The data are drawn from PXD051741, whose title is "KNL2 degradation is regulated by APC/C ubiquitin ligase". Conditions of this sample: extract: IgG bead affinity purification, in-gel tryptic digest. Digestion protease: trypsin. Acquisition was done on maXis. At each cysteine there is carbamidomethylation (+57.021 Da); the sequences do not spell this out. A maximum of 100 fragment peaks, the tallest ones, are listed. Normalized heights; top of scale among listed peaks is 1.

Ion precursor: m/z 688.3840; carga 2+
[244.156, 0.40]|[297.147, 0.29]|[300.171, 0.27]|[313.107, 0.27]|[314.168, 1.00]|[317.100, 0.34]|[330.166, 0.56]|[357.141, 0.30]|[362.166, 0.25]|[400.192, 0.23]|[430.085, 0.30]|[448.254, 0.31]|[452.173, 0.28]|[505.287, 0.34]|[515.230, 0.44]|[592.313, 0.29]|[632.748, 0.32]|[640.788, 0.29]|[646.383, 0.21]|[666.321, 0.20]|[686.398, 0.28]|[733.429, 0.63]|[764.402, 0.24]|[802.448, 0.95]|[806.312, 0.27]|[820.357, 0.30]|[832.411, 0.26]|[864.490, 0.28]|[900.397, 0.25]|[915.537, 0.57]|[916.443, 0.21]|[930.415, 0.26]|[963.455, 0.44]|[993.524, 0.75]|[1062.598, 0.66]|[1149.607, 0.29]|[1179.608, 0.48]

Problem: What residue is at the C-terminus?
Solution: Residue: lysine (K).

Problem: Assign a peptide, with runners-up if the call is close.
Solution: DVVFLPISGLMGK - very high

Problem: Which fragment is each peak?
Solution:
- b3, 314.17
- y8, 802.45
- y10, 1062.60
- y9, 915.54
- y5, 505.29
- y4, 448.25
- y6, 592.31

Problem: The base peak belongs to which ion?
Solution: m/z 314.168 is b3: the first 3 residues (DVV), charge 1+.

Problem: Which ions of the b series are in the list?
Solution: b3.